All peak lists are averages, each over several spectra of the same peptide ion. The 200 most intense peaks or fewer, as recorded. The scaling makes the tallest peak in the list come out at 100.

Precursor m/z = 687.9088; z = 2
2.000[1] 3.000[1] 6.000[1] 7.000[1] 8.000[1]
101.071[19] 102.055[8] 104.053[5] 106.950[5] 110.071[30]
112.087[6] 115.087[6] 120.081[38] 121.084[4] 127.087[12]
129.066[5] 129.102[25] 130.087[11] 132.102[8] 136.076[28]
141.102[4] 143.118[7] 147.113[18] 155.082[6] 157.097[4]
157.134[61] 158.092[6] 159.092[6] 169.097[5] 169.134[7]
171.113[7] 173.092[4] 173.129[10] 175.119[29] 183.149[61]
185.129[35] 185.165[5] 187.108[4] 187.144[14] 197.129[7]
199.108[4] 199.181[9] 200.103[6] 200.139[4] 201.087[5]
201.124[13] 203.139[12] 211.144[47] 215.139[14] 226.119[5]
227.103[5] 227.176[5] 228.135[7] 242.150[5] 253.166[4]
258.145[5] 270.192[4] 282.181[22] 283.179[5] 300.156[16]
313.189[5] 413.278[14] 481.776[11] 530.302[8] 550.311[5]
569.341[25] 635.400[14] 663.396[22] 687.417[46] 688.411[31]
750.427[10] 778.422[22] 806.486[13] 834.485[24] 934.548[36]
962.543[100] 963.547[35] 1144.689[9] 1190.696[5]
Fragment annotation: 132.102 y(1) +L; 203.139 y(2) +A; 413.278 y(4) +PL; 806.486 y(8); 1190.696 y(11) +DIR; 185.129 b(2) +AL; 300.156 b(3) +D; 569.341 b(5) +IR; 834.485 b(8) +PPA; 962.543 b(9) +Q; 481.776 b(9)^2; 530.302 b(10)^2 +P; 157.134 a(2); 934.548 a(9); 282.181 int. PLA; 101.071 immonium Q; 112.087 immonium R-NH3; 283.179 int. PLA+i; 963.547 b(9)+i
Candidate peptides: {"ALDIRPPAQPLAL": "95%"}
Modifications: none | Monoisotopic mass: 1373.8031 Da | Share of listed intensity explained: 40% | Backbone bonds with an ion: 8 of 12 | Organism: Escherichia coli | Order not shown by the fragments: A1-L2, I4-R5, P6-A8

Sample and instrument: The specimen is from Escherichia coli. For these spectra the fragmentation method was HCD.